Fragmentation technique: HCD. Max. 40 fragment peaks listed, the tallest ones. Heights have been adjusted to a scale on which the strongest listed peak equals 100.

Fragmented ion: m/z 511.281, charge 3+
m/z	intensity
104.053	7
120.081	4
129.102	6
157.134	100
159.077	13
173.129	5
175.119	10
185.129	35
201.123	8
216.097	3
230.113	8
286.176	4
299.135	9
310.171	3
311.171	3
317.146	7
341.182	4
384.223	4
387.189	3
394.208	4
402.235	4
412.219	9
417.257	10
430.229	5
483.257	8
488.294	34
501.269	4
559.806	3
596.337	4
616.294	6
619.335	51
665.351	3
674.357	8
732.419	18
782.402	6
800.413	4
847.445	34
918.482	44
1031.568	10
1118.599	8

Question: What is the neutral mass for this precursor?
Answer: Using (m/z − 1.00728) × 3, the mass is 1530.821 Da.

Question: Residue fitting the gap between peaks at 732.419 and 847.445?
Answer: Difference 115.026, in line with aspartate (D) (residue mass 115.027).

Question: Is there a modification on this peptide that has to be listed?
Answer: The answer is no.

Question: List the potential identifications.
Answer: AITGASLADIMAKRN (prob. 99%)

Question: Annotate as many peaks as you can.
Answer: immonium M 104.053, a2 157.134, internal-TG 159.077, internal-SL-28 173.129, b2 185.129, internal-SL 201.123, internal-GAS 216.097, internal-TGA 230.113, b3 286.176, y5^2 310.171, internal-TGAS 317.146, internal-SLAD 387.189, y3 417.257, b6-18 483.257, y4 488.294, b6 501.269, y10^2 559.806, b7-18 596.337, y5 619.335, y13-18^2 665.351, y13^2 674.357, y6 732.419, b9-18 782.402, b9 800.413, y7 847.445, y8 918.482, y9 1031.568, y10 1118.599

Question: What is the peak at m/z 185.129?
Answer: m/z 185.129 is assigned as b2, that is, the first 2 residues (AI), charge 1+.